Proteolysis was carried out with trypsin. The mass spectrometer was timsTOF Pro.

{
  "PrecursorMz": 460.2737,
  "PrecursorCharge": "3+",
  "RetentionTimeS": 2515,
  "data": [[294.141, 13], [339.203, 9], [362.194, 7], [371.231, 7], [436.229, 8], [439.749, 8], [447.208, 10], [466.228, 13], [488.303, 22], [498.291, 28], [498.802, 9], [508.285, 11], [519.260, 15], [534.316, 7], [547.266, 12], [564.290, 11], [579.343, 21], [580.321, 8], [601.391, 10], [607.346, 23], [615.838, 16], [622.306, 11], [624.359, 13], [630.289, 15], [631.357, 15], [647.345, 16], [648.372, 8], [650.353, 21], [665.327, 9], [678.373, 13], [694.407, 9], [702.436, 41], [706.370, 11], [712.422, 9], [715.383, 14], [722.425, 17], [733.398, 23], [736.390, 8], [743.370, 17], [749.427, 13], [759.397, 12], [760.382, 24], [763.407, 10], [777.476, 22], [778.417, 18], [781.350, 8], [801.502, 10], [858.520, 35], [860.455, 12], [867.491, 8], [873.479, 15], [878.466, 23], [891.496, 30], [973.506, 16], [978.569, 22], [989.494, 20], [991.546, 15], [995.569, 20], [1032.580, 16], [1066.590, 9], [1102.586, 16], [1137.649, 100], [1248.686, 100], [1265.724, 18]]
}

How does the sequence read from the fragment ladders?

Neutral precursor mass: 1377.799 Da, from m/z 460.2737 at charge 3+.

y series read C-terminus first; origin at water plus a proton (19.018):
y ion 488.303: +469.285 = residues left unassigned
y ion 601.391: +113.088 = L/I
y ion 702.436: +101.045 = T
y ion 801.502: +99.066 = V
y ion 858.520: +57.018 = G
y ion 995.569: +137.049 = H
y ion 1137.649: +142.080 = possibly A + A
y ion 1265.724: +128.075 = Q
Delta mass, final y ion to intact peptide (MH+): 113.08 = L/I

b ions read from the N-terminal end; the starting point is a proton (1.007):
b ion 778.417: +777.410 = residues left unassigned
b ion 891.496: +113.079 = L/I
What remains between the final b ion and the whole peptide (MH+, less water)? 469.30 = residues left unassigned

So far the sequence reads LQ{142.080}HGVTL{469.285}, with masses in place of the unread parts. L is written for L/I.

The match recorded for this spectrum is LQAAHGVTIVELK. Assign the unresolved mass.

AA weighs 142.074, for the gap of 142.080.
VELK weighs 469.290, for the gap of 469.285.
Calculated mass 1377.798 Da; observed 1377.799 Da.

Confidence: high, 99%
Fragment assignments: 371.23: y3-H2O, 488.30: y4, 498.29: y9^2, 601.39: y5, 624.36: y12-H2O^2, 702.44: y6, 778.42: b8, 801.50: y7, 858.52: y8, 873.48: b9-H2O, 891.50: b9, 978.57: y9-NH3, 995.57: y9, 1102.59: b11-NH3, 1137.65: y11, 1248.69: y12-NH3, 1265.72: y12